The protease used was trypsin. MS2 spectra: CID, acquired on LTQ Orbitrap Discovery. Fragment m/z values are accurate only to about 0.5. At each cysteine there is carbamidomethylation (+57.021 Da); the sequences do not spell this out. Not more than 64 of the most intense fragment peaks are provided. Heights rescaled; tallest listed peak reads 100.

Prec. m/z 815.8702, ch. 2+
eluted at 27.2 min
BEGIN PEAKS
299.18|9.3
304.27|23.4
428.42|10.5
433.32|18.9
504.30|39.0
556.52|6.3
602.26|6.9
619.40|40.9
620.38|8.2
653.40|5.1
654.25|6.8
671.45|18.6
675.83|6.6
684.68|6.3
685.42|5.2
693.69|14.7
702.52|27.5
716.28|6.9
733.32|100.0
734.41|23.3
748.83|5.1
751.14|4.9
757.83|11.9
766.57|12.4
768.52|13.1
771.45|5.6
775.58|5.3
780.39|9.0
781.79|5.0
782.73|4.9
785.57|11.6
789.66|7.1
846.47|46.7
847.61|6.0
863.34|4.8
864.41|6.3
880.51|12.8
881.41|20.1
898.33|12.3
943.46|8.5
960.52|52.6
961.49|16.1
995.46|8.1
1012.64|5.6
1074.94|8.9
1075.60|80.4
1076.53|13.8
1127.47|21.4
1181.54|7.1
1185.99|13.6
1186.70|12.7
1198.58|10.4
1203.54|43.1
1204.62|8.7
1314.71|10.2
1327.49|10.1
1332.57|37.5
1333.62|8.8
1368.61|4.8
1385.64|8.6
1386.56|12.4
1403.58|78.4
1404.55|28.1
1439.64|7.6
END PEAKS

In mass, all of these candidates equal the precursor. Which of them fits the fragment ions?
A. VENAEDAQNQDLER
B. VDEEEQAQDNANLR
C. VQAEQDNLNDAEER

The answer is C. Matched b and y ion counts: 3 for A, 3 for B and 24 for C.

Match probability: 99%
Ion assignments:
b3	299.18
y2	304.27
b4	428.42
y3	433.32
y4	504.30
b5	556.52
y5	619.40
y5 isotope	620.38
b6-H2O	653.40
b6-NH3	654.25
b6	671.45
y12++	702.52
y6-NH3	716.28
y6	733.32
y6 isotope	734.41
y13++	766.57
b7-NH3	768.52
b7	785.57
y7	846.47
y7 isotope	847.61
b8-H2O	880.51
b8-NH3	881.41
b8	898.33
y8-NH3	943.46
y8	960.52
y8 isotope	961.49
b9-NH3	995.46
b9	1012.64
y9	1075.60
y9 isotope	1076.53
b10	1127.47
b11-NH3	1181.54
b11	1198.58
y10	1203.54
y10 isotope	1204.62
y11-H2O	1314.71
b12	1327.49
y11	1332.57
y11 isotope	1333.62
y12-H2O	1385.64
y12-NH3	1386.56
y12	1403.58
y12 isotope	1404.55
b13-NH3	1439.64